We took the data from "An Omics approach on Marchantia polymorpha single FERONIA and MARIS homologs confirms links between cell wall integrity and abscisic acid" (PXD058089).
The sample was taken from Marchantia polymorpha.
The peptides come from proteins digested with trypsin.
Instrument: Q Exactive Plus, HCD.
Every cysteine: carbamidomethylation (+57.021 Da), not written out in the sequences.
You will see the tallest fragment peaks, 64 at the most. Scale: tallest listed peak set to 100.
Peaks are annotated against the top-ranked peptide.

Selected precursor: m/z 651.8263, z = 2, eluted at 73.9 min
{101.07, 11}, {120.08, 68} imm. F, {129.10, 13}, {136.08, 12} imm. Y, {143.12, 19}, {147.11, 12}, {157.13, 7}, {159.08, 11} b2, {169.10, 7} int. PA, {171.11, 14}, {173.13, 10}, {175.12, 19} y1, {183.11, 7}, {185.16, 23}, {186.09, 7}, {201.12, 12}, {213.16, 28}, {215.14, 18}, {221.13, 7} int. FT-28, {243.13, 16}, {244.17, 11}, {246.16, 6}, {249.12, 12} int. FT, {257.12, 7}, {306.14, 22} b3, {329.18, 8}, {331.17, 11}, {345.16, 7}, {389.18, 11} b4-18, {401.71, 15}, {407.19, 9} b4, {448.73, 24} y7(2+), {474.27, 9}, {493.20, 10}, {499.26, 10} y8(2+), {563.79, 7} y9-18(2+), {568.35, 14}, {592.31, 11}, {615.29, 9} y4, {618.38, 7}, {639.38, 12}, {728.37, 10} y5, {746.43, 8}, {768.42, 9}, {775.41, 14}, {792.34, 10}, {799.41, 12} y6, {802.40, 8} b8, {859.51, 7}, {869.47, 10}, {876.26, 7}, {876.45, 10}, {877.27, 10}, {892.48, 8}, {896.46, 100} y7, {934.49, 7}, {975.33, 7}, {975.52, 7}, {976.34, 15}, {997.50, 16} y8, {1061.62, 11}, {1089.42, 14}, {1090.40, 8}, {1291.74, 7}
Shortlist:
#1 TGFTPALNYYR (prob. 99%)
Modified residues: none
Elemental formula: C61H87N15O17
Intensity explained: 43%
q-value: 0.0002
Source protein: soluble epoxide hydrolase (AXG93_146s1290, A0A176W9H0)
Residues: 314-324
Organism: Marchantia polymorpha